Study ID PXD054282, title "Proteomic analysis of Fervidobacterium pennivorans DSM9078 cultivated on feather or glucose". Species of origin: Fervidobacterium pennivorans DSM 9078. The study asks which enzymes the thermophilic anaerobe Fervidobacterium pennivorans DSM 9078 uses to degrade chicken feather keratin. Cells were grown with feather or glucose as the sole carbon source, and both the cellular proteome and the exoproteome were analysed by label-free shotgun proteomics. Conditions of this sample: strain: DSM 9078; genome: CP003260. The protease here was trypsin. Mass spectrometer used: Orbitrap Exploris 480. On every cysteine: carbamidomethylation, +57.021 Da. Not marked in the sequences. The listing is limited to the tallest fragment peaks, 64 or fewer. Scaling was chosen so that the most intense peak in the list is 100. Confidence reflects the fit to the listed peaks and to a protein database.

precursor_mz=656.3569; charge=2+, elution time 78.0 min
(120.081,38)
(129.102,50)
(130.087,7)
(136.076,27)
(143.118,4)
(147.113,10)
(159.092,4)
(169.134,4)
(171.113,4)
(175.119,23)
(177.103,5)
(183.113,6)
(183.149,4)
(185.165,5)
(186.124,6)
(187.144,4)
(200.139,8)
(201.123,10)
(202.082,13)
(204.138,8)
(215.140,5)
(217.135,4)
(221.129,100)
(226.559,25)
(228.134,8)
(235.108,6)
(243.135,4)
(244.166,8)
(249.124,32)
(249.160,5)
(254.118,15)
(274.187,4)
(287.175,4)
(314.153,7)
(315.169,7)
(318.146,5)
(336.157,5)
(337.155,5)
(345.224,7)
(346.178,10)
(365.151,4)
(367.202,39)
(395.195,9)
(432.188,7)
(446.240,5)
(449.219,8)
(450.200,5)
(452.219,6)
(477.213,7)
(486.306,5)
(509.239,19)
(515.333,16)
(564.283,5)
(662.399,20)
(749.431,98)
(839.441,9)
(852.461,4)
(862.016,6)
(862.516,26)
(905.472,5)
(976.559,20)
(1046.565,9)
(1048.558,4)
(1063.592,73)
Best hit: TFSNISFGLAVR
ID confidence: near certain
Theoretical neutral mass: 1310.6983 Da; Intensity explained: 61%; Taxon: Fervidobacterium pennivorans; Precursor neutral mass: 1310.699 Da; Stretches of unproven order: T1-F2, G8-L9
Fragment annotation:
imm F	120.08
GL-CO internal	143.12
GL internal	171.11
y1	175.12
IS-H2O internal	183.11
NI-CO internal	200.14
IS internal	201.12
SN internal	202.08
a2	221.13
NI internal	228.13
FS internal	235.11
b2	249.12
y2	274.19
SNI internal	315.17
b3-H2O	318.15
b3	336.16
y3	345.22
b4-H2O	432.19
b4	450.20
y5	515.33
y6	662.40
y7	749.43
y8	862.52
y9	976.56
y10-NH3	1046.57
y10	1063.59